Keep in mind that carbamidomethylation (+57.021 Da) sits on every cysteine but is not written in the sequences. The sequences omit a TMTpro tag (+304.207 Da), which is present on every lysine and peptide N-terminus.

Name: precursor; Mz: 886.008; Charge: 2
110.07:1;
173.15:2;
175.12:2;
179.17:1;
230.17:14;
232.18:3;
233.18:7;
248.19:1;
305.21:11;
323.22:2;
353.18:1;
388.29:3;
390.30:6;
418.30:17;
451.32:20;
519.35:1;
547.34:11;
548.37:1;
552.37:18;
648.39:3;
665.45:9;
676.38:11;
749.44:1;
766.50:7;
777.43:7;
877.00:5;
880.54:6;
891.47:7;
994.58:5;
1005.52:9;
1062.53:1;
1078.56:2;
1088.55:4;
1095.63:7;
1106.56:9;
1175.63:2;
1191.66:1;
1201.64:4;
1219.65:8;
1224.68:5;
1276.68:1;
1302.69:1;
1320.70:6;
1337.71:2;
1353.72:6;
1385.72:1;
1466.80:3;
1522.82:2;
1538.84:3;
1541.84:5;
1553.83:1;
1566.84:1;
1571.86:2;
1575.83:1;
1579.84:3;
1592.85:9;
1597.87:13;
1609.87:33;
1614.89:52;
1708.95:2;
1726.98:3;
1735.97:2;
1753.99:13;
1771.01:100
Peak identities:
* 451.32 = y1 +K
* 552.37 = y2 +T
* 665.45 = y3 +L
* 766.50 = y4 +T
* 880.54 = y5 +N
* 994.58 = y6 +N
* 1095.63 = y7 +T
* 1224.68 = y8 +E
* 1353.72 = y9 +E
* 418.30 = b1 +L
* 547.34 = b2 +E
* 676.38 = b3 +E
* 777.43 = b4 +T
* 891.47 = b5 +N
* 1005.52 = b6 +N
* 1106.56 = b7 +T
* 1219.65 = b8 +L
* 1320.70 = b9 +T
* 1088.55 = b7-H2O
* 1201.64 = b8-H2O
* 1302.69 = b9-H2O
* 390.30 = a1
* 519.35 = a2
* 648.39 = a3
* 749.44 = a4
* 1078.56 = a7
* 1191.66 = a8
* 877.00 = parent-H2O++
* 1771.01 = parent
* 305.21 = cleaved tag
Sequence: LEETNNTLTK (0.99)
Modifications: only the fixed ones; Bond coverage: 9 of 9; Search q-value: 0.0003; Organism: Python bivittatus; Observed mass: 1770.001 Da; Order not shown by the fragments: none

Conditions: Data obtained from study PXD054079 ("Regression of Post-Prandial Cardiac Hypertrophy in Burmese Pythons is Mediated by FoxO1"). The sample originates from Python bivittatus. The sample: material: heart ventricle tissue; mixed: pooled feeding timepoints (TMT multiplex). The protein sample was treated with trypsin for digestion. Source instrument: Q Exactive HF-X. Fragment m/z values are singly charged equivalents where a charge could be assigned, and as recorded otherwise.